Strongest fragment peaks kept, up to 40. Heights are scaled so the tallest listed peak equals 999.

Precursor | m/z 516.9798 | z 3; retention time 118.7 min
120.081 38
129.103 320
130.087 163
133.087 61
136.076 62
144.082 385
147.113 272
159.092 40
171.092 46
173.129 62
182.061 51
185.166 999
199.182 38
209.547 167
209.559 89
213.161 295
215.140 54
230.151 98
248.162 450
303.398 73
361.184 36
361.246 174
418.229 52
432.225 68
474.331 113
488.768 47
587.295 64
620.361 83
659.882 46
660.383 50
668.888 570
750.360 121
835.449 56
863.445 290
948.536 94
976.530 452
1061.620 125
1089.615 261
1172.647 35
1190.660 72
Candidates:
- IVPFRGEYLLLTK: very strong, 99%
Molecular formula: C75H121N17O18
Intensity explained: 60%
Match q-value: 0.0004
Measured neutral mass: 1547.918 Da
Order taken from the database: I1-V2, F4-L9
Labelled peaks: 147.113 y1, 248.162 y2, 361.246 y3, 474.331 y4, 620.361 y10++, 668.888 y11++, 213.161 b2, 129.103 y1-H2O, 130.087 y1-NH3, 230.151 y2-H2O, 659.882 y11-H2O++, 185.166 a2, 215.140 LT internal, 587.295 PFRGE internal, 750.360 PFRGEY internal, 120.081 Imm-F, 136.076 Imm-Y, 660.383 y11-H2O++ M+1

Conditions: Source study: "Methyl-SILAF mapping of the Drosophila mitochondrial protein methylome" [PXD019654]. The analysed material came from Drosophila melanogaster. For digestion, trypsin was used. Method used for fragmentation: HCD.